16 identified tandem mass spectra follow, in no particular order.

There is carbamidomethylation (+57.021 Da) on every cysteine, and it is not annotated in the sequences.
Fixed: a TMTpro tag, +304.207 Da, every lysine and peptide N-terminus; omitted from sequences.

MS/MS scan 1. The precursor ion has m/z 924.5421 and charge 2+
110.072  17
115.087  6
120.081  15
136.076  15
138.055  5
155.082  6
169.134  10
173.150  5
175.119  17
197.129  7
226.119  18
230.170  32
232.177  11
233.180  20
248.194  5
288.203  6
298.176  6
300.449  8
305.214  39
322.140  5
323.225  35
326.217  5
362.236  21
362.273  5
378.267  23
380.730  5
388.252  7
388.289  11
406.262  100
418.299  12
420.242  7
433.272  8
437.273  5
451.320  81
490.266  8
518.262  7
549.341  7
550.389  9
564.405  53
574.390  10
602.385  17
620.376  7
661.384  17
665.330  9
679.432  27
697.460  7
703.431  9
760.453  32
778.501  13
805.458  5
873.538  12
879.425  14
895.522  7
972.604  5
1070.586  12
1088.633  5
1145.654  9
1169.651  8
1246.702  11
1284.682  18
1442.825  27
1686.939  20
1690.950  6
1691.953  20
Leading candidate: TPVTGYFVDLK
Estimated confidence: 0.99
Share of listed intensity explained: 58%
Cleavages seen: 8 of 10
Assigned peaks: 451.320 (y1), 564.405 (y2), 679.432 (y3), 778.501 (y4), 1088.633 (y6), 1145.654 (y7), 1246.702 (y8), 1442.825 (y10), 406.262 (b1), 602.385 (b3), 703.431 (b4), 760.453 (b5), 1070.586 (b7), 1169.651 (b8), 1284.682 (b9), 378.267 (a1), 574.390 (a3), 169.134 (int. PV-CO), 197.129 (int. PV), 298.176 (int. PVT), 322.140 (int. TGY), 518.262 (int. PVTGY), 665.330 (int. PVTGYF), 120.081 (immonium F), 136.076 (immonium Y), 305.214 (intact tag)

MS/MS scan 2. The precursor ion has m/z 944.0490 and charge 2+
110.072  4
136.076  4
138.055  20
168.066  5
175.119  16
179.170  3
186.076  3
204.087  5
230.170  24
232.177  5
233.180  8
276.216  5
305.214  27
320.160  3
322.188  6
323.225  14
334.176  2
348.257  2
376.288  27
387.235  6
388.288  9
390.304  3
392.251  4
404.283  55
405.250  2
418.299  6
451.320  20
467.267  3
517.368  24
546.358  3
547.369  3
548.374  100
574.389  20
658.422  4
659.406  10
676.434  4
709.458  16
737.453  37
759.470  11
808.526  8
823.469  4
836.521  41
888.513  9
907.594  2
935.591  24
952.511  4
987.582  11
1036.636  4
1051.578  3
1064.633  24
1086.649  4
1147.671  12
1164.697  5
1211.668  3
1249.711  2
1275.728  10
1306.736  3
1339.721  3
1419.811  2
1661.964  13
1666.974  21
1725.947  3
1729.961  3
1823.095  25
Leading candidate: VLGYVVEM[Oxidation]QPK
Estimated confidence: 0.99
Share of listed intensity explained: 70%
Cleavages seen: 10 of 10
Assigned peaks: 451.320 (y1), 548.374 (y2), 676.434 (y3), 823.469 (y4), 952.511 (y5), 1051.578 (y6), 404.283 (b1), 517.368 (b2), 574.389 (b3), 737.453 (b4), 836.521 (b5), 935.591 (b6), 1064.633 (b7), 1211.668 (b8), 1339.721 (b9), 658.422 (y3-H2O), 659.406 (y3-NH3), 759.470 (y4-CH4SO), 888.513 (y5-CH4SO), 987.582 (y6-CH4SO), 1086.649 (y7-CH4SO), 1249.711 (y8-CH4SO), 1306.736 (y9-CH4SO), 1419.811 (y10-CH4SO), 1147.671 (b8-CH4SO), 1275.728 (b9-CH4SO), 376.288 (a1), 709.458 (a4), 808.526 (a5), 907.594 (a6), 1036.636 (a7), 320.160 (int. GYV), 334.176 (int. LGY), 136.076 (immonium Y), 305.214 (intact tag)

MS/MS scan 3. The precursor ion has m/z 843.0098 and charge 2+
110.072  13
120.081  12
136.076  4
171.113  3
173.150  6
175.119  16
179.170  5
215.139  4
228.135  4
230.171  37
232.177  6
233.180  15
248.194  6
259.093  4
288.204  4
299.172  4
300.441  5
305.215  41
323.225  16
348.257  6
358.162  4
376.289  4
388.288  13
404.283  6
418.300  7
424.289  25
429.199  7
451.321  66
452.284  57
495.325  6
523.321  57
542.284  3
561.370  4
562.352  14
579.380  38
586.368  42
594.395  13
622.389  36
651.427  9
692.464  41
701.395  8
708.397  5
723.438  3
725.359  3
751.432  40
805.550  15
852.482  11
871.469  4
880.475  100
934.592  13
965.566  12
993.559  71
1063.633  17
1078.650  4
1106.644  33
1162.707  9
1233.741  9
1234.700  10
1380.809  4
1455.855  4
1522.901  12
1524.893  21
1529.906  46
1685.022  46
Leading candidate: FAVEEIIQK
Estimated confidence: 0.99
Share of listed intensity explained: 71%
Cleavages seen: 8 of 8
Assigned peaks: 451.321 (y1), 579.380 (y2), 692.464 (y3), 805.550 (y4), 934.592 (y5), 1063.633 (y6), 1162.707 (y7), 1233.741 (y8), 452.284 (b1), 523.321 (b2), 622.389 (b3), 751.432 (b4), 880.475 (b5), 993.559 (b6), 1106.644 (b7), 1234.700 (b8), 561.370 (y2-H2O), 562.352 (y2-NH3), 424.289 (a1), 495.325 (a2), 594.395 (a3), 723.438 (a4), 852.482 (a5), 965.566 (a6), 1078.650 (a7), 1685.022 (parent), 171.113 (int. AV), 259.093 (int. EE), 358.162 (int. VEE), 429.199 (int. AVEE), 120.081 (immonium F), 305.215 (intact tag)

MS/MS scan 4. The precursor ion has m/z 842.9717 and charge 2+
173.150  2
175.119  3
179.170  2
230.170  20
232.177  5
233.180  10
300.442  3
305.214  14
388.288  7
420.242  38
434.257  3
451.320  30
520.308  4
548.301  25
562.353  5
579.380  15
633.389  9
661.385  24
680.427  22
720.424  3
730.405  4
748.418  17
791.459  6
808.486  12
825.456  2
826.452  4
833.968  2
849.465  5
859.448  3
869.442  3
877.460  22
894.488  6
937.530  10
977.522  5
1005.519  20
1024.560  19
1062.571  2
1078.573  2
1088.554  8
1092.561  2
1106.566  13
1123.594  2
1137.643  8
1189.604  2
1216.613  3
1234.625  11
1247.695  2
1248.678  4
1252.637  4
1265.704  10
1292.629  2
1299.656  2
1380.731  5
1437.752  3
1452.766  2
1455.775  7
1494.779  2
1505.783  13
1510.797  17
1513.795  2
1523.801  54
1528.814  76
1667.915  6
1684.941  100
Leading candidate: DQLSEQTQK
Estimated confidence: 0.99
Share of listed intensity explained: 63%
Cleavages seen: 8 of 8
Assigned peaks: 451.320 (y1), 579.380 (y2), 680.427 (y3), 808.486 (y4), 937.530 (y5), 1024.560 (y6), 1137.643 (y7), 1265.704 (y8), 420.242 (b1), 548.301 (b2), 661.385 (b3), 748.418 (b4), 877.460 (b5), 1005.519 (b6), 1106.566 (b7), 1234.625 (b8), 562.353 (y2-NH3), 791.459 (y4-NH3), 1247.695 (y8-H2O), 1248.678 (y8-NH3), 730.405 (b4-H2O), 859.448 (b5-H2O), 1088.554 (b7-H2O), 1216.613 (b8-H2O), 520.308 (a2), 633.389 (a3), 720.424 (a4), 849.465 (a5), 977.522 (a6), 1078.573 (a7), 833.968 (parent-H2O++), 1684.941 (parent), 305.214 (intact tag)

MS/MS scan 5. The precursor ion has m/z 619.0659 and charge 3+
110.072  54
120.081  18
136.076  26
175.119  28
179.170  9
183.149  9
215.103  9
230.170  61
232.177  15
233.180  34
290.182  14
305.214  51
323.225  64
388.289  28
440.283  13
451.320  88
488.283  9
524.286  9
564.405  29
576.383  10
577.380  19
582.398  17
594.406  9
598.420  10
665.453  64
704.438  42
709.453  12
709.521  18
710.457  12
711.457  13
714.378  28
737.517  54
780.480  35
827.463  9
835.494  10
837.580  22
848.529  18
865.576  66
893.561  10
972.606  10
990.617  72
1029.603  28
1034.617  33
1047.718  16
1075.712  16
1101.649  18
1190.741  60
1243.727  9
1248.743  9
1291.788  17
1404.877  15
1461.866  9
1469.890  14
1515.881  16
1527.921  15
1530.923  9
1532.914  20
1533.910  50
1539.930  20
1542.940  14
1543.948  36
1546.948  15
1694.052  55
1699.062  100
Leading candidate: KQPLDTLK
Estimated confidence: 0.99
Share of listed intensity explained: 38%
Cleavages seen: 7 of 7
Assigned peaks: 451.320 (y1), 564.405 (y2), 665.453 (y3), 780.480 (y4), 893.561 (y5), 990.617 (y6), 737.517 (b1), 865.576 (b2), 1075.712 (b4), 1190.741 (b5), 1291.788 (b6), 1404.877 (b7), 972.606 (y6-H2O), 1101.649 (y7-NH3), 709.521 (a1), 837.580 (a2), 1047.718 (a4), 305.214 (intact tag)

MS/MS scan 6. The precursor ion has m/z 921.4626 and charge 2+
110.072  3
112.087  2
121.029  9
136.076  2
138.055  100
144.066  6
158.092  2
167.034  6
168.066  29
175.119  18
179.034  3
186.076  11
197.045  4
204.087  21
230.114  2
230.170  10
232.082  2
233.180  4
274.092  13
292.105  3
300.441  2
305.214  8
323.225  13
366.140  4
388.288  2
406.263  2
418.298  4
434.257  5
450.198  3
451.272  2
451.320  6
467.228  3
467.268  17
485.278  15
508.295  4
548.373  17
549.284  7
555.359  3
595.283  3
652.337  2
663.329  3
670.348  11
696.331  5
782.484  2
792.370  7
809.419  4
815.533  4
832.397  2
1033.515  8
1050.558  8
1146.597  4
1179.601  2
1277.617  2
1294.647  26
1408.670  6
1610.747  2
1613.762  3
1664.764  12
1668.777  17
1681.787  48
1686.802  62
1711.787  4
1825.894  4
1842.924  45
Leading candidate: EDNEQLLTQYER
Estimated confidence: 0.90
Share of listed intensity explained: 15%
Cleavages seen: 9 of 11
Assigned peaks: 175.119 (y1), 467.228 (y3), 595.283 (y4), 696.331 (y5), 809.419 (y6), 1050.558 (y8), 1179.601 (y9), 1408.670 (y11), 434.257 (b1), 549.284 (b2), 663.329 (b3), 792.370 (b4), 1033.515 (b6), 1146.597 (b7), 158.092 (y1-NH3), 450.198 (y3-NH3), 406.263 (a1), 112.087 (immonium R-NH3), 136.076 (immonium Y), 305.214 (intact tag)

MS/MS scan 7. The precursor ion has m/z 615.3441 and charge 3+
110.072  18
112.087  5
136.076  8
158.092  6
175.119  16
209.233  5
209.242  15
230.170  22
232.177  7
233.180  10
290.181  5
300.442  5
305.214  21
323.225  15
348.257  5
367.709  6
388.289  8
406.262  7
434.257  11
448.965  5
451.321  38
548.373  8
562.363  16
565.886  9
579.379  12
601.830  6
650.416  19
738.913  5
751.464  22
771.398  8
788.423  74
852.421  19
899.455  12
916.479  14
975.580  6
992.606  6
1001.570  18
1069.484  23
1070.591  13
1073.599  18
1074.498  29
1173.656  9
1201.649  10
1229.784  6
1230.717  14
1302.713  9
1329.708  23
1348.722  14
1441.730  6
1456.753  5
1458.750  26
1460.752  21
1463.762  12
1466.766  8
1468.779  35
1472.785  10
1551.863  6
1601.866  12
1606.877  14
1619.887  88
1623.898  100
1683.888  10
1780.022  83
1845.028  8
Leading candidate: ERM[Oxidation]DQITAQK
Estimated confidence: 0.90
Share of listed intensity explained: 27%
Cleavages seen: 6 of 9
Assigned peaks: 451.321 (y1), 579.379 (y2), 650.416 (y3), 751.464 (y4), 992.606 (y6), 434.257 (b1), 852.421 (b4), 975.580 (y6-NH3), 788.423 (b4-CH4SO), 916.479 (b5-CH4SO), 1201.649 (b8-CH4SO), 1329.708 (b9-CH4SO), 406.262 (a1), 562.363 (a2), 112.087 (immonium R-NH3), 305.214 (intact tag)

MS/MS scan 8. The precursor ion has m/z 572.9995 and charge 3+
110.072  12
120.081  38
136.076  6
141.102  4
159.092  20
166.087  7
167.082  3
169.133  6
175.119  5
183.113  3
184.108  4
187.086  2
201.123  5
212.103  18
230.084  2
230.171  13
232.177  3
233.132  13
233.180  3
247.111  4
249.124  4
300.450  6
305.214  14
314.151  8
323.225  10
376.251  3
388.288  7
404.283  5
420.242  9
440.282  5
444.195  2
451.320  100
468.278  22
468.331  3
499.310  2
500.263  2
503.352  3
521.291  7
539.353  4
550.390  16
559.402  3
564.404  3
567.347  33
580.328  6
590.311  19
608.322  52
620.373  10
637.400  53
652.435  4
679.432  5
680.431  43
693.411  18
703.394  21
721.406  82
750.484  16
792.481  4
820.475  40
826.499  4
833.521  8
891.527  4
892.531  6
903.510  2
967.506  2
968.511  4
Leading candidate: DTSLVM[Oxidation]LWK
Estimated confidence: 0.99
Share of listed intensity explained: 59%
Cleavages seen: 8 of 8
Assigned peaks: 451.320 (y1), 637.400 (y2), 750.484 (y3), 420.242 (b1), 521.291 (b2), 608.322 (b3), 721.406 (b4), 820.475 (b5), 967.506 (b6), 620.373 (y2-NH3), 833.521 (y4-CH4SO), 590.311 (b3-H2O), 703.394 (b4-H2O), 903.510 (b6-CH4SO), 580.328 (a3), 693.411 (a4), 792.481 (a5), 183.113 (int. SL-H2O), 201.123 (int. SL), 247.111 (int. VM[Oxidation]), 159.092 (immonium W), 305.214 (intact tag)

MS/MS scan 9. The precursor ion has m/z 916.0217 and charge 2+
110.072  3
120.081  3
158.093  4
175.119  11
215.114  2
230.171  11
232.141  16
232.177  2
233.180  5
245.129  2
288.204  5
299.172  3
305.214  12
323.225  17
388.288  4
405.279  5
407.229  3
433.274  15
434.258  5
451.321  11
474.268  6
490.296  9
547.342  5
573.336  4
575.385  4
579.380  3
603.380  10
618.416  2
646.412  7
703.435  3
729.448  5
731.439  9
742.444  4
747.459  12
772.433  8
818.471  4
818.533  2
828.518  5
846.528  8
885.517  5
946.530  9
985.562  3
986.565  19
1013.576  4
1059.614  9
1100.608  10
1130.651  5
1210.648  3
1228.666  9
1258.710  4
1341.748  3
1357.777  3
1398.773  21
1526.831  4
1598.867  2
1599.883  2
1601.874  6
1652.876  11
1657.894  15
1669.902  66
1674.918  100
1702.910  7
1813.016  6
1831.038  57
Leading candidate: QGLQSQIAQVLEGR
Estimated confidence: 0.99
Share of listed intensity explained: 42%
Cleavages seen: 12 of 13
Assigned peaks: 175.119 (y1), 232.141 (y2), 474.268 (y4), 573.336 (y5), 772.433 (y7), 885.517 (y8), 1013.576 (y9), 1100.608 (y10), 1228.666 (y11), 1341.748 (y12), 1398.773 (y13), 433.274 (b1), 490.296 (b2), 603.380 (b3), 731.439 (b4), 818.471 (b5), 946.530 (b6), 1059.614 (b7), 1130.651 (b8), 1258.710 (b9), 1357.777 (b10), 158.093 (y1-NH3), 215.114 (y2-NH3), 434.258 (y8-H2O++), 1210.648 (y11-H2O), 405.279 (a1), 575.385 (a3), 1831.038 (parent), 299.172 (int. GLQ), 305.214 (intact tag)

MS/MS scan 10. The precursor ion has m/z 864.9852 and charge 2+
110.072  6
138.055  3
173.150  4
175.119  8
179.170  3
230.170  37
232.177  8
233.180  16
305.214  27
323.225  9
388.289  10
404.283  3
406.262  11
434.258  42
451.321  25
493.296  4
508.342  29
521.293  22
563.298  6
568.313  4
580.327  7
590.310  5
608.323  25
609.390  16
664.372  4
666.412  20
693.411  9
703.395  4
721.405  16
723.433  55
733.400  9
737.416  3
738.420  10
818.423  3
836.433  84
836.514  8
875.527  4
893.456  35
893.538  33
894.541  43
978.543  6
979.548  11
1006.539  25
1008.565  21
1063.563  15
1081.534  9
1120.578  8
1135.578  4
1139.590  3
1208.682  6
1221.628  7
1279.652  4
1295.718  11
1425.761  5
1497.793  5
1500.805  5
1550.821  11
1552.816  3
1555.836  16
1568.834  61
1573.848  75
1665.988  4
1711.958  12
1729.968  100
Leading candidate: ESSLDGLGGTGK
Estimated confidence: 0.99
Share of listed intensity explained: 53%
Cleavages seen: 11 of 11
Assigned peaks: 451.321 (y1), 508.342 (y2), 609.390 (y3), 666.412 (y4), 723.433 (y5), 836.514 (y6), 893.538 (y7), 1008.565 (y8), 1208.682 (y10), 1295.718 (y11), 434.258 (b1), 521.293 (b2), 608.323 (b3), 721.405 (b4), 836.433 (b5), 893.456 (b6), 1006.539 (b7), 1063.563 (b8), 1120.578 (b9), 1221.628 (b10), 875.527 (y7-H2O), 590.310 (b3-H2O), 703.395 (b4-H2O), 818.423 (b5-H2O), 406.262 (a1), 493.296 (a2), 580.327 (a3), 693.411 (a4), 978.543 (a7), 305.214 (intact tag)

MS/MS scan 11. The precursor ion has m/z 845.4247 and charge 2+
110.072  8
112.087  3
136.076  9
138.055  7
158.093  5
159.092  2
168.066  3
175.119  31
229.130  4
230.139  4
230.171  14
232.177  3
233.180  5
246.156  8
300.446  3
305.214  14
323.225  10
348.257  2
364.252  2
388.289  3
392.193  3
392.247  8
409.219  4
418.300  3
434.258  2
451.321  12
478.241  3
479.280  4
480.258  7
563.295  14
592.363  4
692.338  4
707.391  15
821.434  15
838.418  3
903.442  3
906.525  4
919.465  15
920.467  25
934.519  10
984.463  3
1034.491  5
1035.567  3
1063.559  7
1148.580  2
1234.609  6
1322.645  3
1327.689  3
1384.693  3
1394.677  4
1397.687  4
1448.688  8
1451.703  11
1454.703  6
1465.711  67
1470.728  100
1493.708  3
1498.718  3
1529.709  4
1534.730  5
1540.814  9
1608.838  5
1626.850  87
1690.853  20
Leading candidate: SSLDNIEM[Oxidation]AYAR
Estimated confidence: 0.99
Share of listed intensity explained: 31%
Cleavages seen: 11 of 11
Assigned peaks: 175.119 (y1), 246.156 (y2), 409.219 (y3), 480.258 (y4), 392.247 (b1), 479.280 (b2), 592.363 (b3), 707.391 (b4), 821.434 (b5), 934.519 (b6), 1063.559 (b7), 158.093 (y1-NH3), 229.130 (y2-NH3), 392.193 (y3-NH3), 563.295 (y5-CH4SO), 692.338 (y6-CH4SO), 919.465 (y8-CH4SO), 1034.491 (y9-CH4SO), 1234.609 (y11-CH4SO), 1498.718 (b11-NH3), 364.252 (a1), 906.525 (a6), 1035.567 (a7), 112.087 (immonium R-NH3), 136.076 (immonium Y), 305.214 (intact tag)

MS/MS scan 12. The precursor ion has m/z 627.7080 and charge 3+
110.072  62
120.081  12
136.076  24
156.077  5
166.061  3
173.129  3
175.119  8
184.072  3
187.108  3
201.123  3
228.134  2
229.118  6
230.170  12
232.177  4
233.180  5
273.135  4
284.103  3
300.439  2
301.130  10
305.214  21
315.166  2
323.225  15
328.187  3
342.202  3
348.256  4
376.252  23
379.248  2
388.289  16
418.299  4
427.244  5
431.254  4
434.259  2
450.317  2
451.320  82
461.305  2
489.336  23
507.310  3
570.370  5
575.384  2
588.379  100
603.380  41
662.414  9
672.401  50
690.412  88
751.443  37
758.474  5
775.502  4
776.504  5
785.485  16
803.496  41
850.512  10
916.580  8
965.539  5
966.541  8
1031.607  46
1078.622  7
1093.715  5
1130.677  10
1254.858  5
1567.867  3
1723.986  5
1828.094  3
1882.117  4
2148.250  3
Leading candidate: ALNSIIDVYHK
Estimated confidence: 0.99
Share of listed intensity explained: 83%
Cleavages seen: 10 of 10
Assigned peaks: 451.320 (y1), 588.379 (y2), 751.443 (y3), 850.512 (y4), 965.539 (y5), 1078.622 (y6), 376.252 (b1), 489.336 (b2), 603.380 (b3), 690.412 (b4), 803.496 (b5), 916.580 (b6), 1031.607 (b7), 1130.677 (b8), 570.370 (y2-H2O), 672.401 (b4-H2O), 785.485 (b5-H2O), 348.256 (a1), 575.384 (a3), 662.414 (a4), 775.502 (a5), 173.129 (int. SI-CO), 201.123 (int. SI), 228.134 (int. LN), 229.118 (int. ID), 273.135 (int. YH-CO), 301.130 (int. YH), 315.166 (int. LNS), 328.187 (int. IDV), 342.202 (int. IID), 110.072 (immonium H), 136.076 (immonium Y), 305.214 (intact tag)

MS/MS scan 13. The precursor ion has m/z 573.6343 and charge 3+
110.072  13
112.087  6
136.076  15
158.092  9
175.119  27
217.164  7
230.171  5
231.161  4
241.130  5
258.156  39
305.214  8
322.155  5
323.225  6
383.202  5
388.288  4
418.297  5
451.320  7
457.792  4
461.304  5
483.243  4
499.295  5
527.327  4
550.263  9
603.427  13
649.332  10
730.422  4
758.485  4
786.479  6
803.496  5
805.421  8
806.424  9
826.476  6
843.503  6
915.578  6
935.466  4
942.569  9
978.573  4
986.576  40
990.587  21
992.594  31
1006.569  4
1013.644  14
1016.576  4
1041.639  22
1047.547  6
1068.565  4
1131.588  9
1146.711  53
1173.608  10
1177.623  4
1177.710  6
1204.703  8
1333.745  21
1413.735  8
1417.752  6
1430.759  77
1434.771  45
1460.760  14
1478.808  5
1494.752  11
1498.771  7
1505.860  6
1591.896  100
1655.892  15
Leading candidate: RM[Oxidation]IEGVVYEM[Oxidation]R
Estimated confidence: 0.90
Share of listed intensity explained: 27%
Cleavages seen: 4 of 10
Assigned peaks: 175.119 (y1), 322.155 (y2), 231.161 (b1++), 1006.569 (b6), 158.092 (y1-NH3), 258.156 (y2-CH4SO), 550.263 (y4-CH4SO), 649.332 (y5-CH4SO), 805.421 (y7-CH4SO), 1047.547 (y9-CH4SO), 786.479 (b4-CH4SO), 843.503 (b5-CH4SO), 942.569 (b6-CH4SO), 1041.639 (b7-CH4SO), 1204.703 (b8-CH4SO), 1333.745 (b9-CH4SO), 978.573 (a6), 112.087 (immonium R-NH3), 136.076 (immonium Y), 305.214 (intact tag)

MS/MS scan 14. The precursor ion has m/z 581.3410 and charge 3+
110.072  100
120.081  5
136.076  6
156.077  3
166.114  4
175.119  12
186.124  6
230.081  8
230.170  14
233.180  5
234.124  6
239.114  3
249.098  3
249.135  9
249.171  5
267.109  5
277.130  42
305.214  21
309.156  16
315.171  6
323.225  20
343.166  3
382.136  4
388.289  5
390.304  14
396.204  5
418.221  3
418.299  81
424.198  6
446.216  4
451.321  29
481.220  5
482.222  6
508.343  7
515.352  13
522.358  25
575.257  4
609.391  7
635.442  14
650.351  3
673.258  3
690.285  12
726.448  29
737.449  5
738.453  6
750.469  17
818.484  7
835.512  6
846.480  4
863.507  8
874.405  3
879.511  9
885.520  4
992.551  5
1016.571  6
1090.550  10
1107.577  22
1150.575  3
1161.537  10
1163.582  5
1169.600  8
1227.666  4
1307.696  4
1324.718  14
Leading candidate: LPPNHEDLAK
Estimated confidence: 0.99
Share of listed intensity explained: 66%
Cleavages seen: 8 of 9
Assigned peaks: 451.321 (y1), 522.358 (y2), 635.442 (y3), 750.469 (y4), 879.511 (y5), 1016.571 (y6), 1227.666 (y8), 1324.718 (y9), 418.299 (b1), 515.352 (b2), 726.448 (b4), 863.507 (b5), 992.551 (b6), 1107.577 (b7), 1307.696 (y9-NH3), 846.480 (b5-NH3), 1090.550 (b7-NH3), 390.304 (a1), 835.512 (a5), 239.114 (int. HE-CO), 249.098 (int. HE-H2O), 267.109 (int. HE), 309.156 (int. PPN), 382.136 (int. HED), 446.216 (int. PPNH), 575.257 (int. PPNHE), 690.285 (int. PPNHED), 110.072 (immonium H), 305.214 (intact tag)

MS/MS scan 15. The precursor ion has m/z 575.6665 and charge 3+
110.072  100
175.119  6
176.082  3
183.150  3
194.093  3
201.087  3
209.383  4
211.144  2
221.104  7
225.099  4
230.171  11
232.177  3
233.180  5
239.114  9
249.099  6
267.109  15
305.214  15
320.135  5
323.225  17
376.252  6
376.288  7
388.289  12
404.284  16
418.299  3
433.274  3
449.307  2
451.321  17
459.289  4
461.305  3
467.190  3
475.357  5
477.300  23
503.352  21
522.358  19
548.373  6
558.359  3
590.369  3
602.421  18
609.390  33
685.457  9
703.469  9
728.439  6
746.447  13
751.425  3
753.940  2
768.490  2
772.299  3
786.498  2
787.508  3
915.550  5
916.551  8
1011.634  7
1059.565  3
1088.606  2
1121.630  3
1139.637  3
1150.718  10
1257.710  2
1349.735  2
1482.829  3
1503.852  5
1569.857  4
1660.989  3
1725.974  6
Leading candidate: VVVTM[Oxidation]EHSAK
Estimated confidence: 0.99
Share of listed intensity explained: 61%
Cleavages seen: 8 of 9
Assigned peaks: 451.321 (y1), 522.358 (y2), 609.390 (y3), 746.447 (y4), 404.284 (b1), 503.352 (b2), 602.421 (b3), 703.469 (b4), 728.439 (y4-H2O), 1257.710 (y9-CH4SO), 685.457 (b4-H2O), 915.550 (b6-CH4SO), 1139.637 (b8-CH4SO), 376.288 (a1), 475.357 (a2), 225.099 (int. HS), 239.114 (int. EH-CO), 249.099 (int. EH-H2O), 267.109 (int. EH), 110.072 (immonium H), 305.214 (intact tag)

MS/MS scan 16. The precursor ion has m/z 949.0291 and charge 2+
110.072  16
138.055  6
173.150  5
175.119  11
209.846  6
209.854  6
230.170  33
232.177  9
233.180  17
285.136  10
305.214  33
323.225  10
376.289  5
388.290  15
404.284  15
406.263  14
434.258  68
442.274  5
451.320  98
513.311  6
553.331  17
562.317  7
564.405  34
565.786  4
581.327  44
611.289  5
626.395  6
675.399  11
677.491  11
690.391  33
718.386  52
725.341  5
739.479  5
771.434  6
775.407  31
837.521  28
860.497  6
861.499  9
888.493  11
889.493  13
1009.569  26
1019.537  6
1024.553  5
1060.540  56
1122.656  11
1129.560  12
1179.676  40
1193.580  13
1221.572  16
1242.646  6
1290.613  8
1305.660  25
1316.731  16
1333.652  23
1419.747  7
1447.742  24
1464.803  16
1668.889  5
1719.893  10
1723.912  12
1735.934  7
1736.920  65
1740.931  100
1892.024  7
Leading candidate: EFHGLGDCIIK
Estimated confidence: 0.99
Share of listed intensity explained: 57%
Cleavages seen: 9 of 10
Assigned peaks: 451.320 (y1), 564.405 (y2), 677.491 (y3), 837.521 (y4), 1009.569 (y6), 1122.656 (y7), 1179.676 (y8), 1316.731 (y9), 434.258 (b1), 581.327 (b2), 718.386 (b3), 775.407 (b4), 888.493 (b5), 1060.540 (b7), 1333.652 (b9), 406.263 (a1), 553.331 (a2), 690.391 (a3), 860.497 (a5), 1305.660 (a9), 285.136 (int. FH), 110.072 (immonium H), 305.214 (intact tag)

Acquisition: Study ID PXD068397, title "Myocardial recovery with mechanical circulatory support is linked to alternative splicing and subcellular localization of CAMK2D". Organism: Homo sapiens. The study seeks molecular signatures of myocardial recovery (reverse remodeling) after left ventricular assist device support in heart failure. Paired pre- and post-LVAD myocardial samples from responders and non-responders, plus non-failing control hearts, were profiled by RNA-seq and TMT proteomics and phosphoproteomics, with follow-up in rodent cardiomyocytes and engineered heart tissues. Proteolysis: trypsin. The mass spectrometer used for acquisition was Q Exactive HF-X. The software merged each recognised isotope cluster into one peak at charge 1.